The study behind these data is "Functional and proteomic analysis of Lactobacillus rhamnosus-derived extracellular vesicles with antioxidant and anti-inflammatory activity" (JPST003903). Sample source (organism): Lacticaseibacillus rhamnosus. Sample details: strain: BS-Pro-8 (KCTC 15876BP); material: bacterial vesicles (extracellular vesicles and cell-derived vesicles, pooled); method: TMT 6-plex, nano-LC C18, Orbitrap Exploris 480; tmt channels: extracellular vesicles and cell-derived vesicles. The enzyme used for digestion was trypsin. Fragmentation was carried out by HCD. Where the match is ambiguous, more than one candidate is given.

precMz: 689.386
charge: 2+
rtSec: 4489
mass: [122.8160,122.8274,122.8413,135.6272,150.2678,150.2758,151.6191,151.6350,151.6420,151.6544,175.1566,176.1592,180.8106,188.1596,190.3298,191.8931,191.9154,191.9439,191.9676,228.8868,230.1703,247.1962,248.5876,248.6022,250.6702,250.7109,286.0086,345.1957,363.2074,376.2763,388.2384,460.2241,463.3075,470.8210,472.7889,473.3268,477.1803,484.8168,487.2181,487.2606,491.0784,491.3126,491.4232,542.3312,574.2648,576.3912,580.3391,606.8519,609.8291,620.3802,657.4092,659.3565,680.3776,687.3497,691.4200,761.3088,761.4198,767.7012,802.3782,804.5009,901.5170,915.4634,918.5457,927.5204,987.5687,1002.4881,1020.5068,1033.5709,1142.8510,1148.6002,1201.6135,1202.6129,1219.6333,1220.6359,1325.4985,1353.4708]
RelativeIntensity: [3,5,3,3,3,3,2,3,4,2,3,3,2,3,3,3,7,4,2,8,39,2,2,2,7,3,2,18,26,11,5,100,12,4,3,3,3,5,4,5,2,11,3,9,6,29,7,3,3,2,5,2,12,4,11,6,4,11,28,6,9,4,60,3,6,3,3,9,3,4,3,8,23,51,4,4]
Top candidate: [TMT6plex]-DDINDVTK[TMT6plex]
Match probability: 0.80
Lower-ranked matches: [TMT6plex]-DDNIDVTK[TMT6plex], probability 0.15
The order of two neighbouring residues is in doubt.
Peaks accounted for, taking the likeliest candidate: 460.2241 -> b2, 918.5457 -> y6, 230.1703 -> intact tag, 576.3912 -> y3, 802.3782 -> b5, 345.1957 -> b1, 680.3776 -> parent-H2O(2+), 376.2763 -> y1, 691.4200 -> y4, 901.5170 -> y6-NH3, 1033.5709 -> y7, 687.3497 -> b4, 1002.4881 -> b7, 659.3565 -> a4